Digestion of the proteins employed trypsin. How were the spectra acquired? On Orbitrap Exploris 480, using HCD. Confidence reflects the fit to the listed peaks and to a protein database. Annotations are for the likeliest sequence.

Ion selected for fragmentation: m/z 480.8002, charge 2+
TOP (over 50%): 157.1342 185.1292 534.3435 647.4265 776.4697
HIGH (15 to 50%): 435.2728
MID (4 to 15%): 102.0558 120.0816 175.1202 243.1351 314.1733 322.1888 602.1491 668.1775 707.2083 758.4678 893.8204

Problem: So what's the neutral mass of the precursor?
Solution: Result 959.586 Da; calc: (m/z − 1.00728) × 2.

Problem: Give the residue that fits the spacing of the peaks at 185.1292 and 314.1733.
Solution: gap=129.0441; residue=glutamate (E); residue mass=129.0426

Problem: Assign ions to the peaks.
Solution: immonium E (102.0558), immonium F (120.0816), a2 (157.1342), y1 (175.1202), b2 (185.1292), LE internal (243.1351), b3 (314.1733), y2 (322.1888), y3 (435.2728), y4 (534.3435), y5 (647.4265), y6 (776.4697)

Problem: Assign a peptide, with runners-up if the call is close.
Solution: ALELVLFR
Est. probability: 99%

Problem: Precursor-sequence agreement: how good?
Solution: That is an error of +5.7 ppm, since the calculated m/z is 480.7975.